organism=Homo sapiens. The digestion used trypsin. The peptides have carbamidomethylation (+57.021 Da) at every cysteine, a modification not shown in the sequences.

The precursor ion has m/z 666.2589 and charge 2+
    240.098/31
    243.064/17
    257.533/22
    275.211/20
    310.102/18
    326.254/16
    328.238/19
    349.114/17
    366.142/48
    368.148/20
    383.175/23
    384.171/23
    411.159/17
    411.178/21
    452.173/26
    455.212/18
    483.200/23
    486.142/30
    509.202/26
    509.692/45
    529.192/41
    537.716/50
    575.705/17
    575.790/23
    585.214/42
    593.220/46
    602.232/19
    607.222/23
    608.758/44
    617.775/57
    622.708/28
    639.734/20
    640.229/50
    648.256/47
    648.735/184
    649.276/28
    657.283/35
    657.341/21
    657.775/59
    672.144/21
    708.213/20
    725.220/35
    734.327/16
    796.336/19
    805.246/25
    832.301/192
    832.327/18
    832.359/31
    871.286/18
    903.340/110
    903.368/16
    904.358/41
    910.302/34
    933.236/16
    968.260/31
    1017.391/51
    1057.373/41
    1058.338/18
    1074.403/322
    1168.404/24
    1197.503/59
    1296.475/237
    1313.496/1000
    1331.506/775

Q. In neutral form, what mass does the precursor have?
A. 1330.503 Da, calculated as (m/z − 1.00728) × 2.

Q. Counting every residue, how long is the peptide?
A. Number of residues: 10.

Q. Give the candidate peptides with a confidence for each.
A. EQGNAY[Phospho]Y[Phospho]AKK
Reliability: high

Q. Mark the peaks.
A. {"240.098": "b_2-H2O", "275.211": "y_2", "328.238": "y_3-H2O", "411.159": "b_4-H2O", "452.173": "y_6(2+)", "486.142": "internal GNAY[Phospho]", "509.202": "y_7(2+)", "529.192": "y_8-NH3(2+)", "537.716": "y_8(2+)", "593.220": "y_9-NH3(2+)", "672.144": "internal NAY[Phospho]Y[Phospho]", "725.220": "b_6-H2O", "832.301": "y_5", "903.340": "y_6", "968.260": "b_7-H2O", "1017.391": "y_7", "1057.373": "y_8-NH3", "1074.403": "y_8", "1331.506": "precursor"}

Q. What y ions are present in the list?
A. y2, y5, y6, y7 and y8.

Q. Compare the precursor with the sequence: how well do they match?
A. By calculation the m/z is 666.2571, which means an error of +2.7 ppm.